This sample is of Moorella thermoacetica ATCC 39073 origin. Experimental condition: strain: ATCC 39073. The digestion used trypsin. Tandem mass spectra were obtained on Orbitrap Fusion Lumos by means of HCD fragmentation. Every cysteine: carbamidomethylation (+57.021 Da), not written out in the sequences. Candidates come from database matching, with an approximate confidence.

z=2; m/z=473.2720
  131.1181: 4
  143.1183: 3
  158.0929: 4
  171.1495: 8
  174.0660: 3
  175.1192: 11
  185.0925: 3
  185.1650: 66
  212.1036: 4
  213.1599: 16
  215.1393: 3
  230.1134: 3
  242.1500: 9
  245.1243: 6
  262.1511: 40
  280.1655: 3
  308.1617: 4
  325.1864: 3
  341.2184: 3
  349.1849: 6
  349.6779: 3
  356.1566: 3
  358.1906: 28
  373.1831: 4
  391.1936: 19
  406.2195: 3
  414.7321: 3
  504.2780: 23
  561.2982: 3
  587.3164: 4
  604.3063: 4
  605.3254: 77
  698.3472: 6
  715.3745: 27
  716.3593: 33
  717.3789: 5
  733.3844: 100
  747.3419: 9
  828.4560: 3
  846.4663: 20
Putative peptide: VLQTLESR
Probability: 99%
Precursor mass error: +0.4 ppm | Share of listed intensity explained: 87% | Cleavages seen: 7 of 7 | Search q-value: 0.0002 | Observed mass: 944.529 Da
Fragment matches:
  131.1181: 4 ?
  143.1183: 3 ?
  158.0929: 4 y1-NH3
  171.1495: 8 ?
  174.0660: 3 ?
  175.1192: 11 y1
  185.0925: 3 ?
  185.1650: 66 a2
  212.1036: 4 internal QT-H2O
  213.1599: 16 b2
  215.1393: 3 internal TL
  230.1134: 3 internal QT
  242.1500: 9 internal LQ
  245.1243: 6 y2-NH3
  262.1511: 40 y2
  280.1655: 3 ?
  308.1617: 4 ?
  325.1864: 3 ?
  341.2184: 3 b3
  349.1849: 6 ?
  349.6779: 3 ?
  356.1566: 3 ?
  358.1906: 28 y6-H2O²⁺
  373.1831: 4 y3-H2O
  391.1936: 19 y3
  406.2195: 3 ?
  414.7321: 3 y7-H2O²⁺
  504.2780: 23 y4
  561.2982: 3 ?
  587.3164: 4 y5-H2O
  604.3063: 4 ?
  605.3254: 77 y5
  698.3472: 6 ?
  715.3745: 27 y6-H2O
  716.3593: 33 y6-NH3
  717.3789: 5 ?
  733.3844: 100 y6
  747.3419: 9 ?
  828.4560: 3 y7-H2O
  846.4663: 20 y7